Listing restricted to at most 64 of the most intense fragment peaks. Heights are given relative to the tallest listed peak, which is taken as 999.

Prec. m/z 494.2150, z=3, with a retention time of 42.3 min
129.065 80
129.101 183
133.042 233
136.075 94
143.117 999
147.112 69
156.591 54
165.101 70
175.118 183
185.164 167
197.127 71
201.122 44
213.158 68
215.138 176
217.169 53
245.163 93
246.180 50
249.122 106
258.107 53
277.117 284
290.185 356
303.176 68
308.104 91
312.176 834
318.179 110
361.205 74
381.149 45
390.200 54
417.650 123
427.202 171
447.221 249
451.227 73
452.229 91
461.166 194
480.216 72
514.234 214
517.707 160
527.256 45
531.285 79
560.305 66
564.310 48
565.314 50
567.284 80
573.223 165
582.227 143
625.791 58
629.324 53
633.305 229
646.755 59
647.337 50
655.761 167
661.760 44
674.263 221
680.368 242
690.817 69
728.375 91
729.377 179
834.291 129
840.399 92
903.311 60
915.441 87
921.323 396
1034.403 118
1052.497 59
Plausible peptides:
1) [Carbamidomethyl]-IFEISC[Carbamidomethyl]C[Carbamidomethyl]SDHR [good, 90%]
Modified residues: carbamidomethylation on the N-terminus, carbamidomethylation on C6 and carbamidomethylation on C7 | Elemental formula: C60H93N19O21S2 | Calculated monoisotopic mass: 1479.6235 Da | Explained intensity: 65% | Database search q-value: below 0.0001 | Taxon: Homo sapiens
Interpreted peaks:
133.042	immonium C(cam)
143.117	a1
156.591	y2^2
175.118	y1
201.122	internal IS
249.122	internal FE-CO
277.117	internal FE
290.185	a2
312.176	y2
318.179	b2
390.200	internal FEI
417.650	y6^2
427.202	y3
447.221	b3
461.166	y7^2
514.234	y4
517.707	y8^2
560.305	b4
573.223	y9-H2O^2
582.227	y9^2
629.324	b5-H2O
646.755	y10-H2O^2
647.337	b5
655.761	y10^2
674.263	y5
834.291	y6
903.311	y7-H2O
921.323	y7
1034.403	y8

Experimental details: The specimen is from Homo sapiens. Digested with trypsin. Note that the data were acquired on Orbitrap Fusion Lumos with HCD fragmentation.